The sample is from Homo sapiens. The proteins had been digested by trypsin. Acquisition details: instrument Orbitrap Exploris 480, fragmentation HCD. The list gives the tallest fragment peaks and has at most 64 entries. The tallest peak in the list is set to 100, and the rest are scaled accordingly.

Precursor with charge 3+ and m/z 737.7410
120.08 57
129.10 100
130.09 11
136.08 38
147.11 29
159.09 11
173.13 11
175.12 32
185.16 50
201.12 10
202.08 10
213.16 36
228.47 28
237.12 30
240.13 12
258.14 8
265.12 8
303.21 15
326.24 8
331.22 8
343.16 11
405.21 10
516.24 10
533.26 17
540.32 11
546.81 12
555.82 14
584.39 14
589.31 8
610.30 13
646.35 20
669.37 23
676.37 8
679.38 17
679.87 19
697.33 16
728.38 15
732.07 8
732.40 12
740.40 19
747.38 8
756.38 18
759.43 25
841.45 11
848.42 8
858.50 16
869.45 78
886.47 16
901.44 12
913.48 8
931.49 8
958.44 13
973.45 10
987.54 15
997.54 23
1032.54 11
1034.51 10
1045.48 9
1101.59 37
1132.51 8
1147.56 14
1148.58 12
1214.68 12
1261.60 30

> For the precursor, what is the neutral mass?
In daltons, 2210.201, from (m/z − 1.00728) × 3.

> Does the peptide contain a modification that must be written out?
Negative.

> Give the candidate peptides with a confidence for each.
GRGVAVEAEKINEVLIQNGSK (confident, 99%)

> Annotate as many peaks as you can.
129.10: y(1)-H2O
130.09: y(1)-NH3
147.11: y(1)
326.24: int. VLI
343.16: int. NEV
405.21: y(4)
516.24: y(5)-NH3
533.26: y(5)
540.32: b(6)
546.81: b(11)-H2O++
555.82: b(11)++
646.35: y(6)
669.37: b(7)
732.07: parent-NH3+++
732.40: parent-NH3+++ 13C
740.40: b(8)
759.43: y(7)
841.45: a(9)
858.50: y(8)
869.45: b(9)
987.54: y(9)
997.54: b(10)
1101.59: y(10)
1214.68: y(11)

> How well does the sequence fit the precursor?
Calculated m/z 737.7412 implies an error of -0.3 ppm.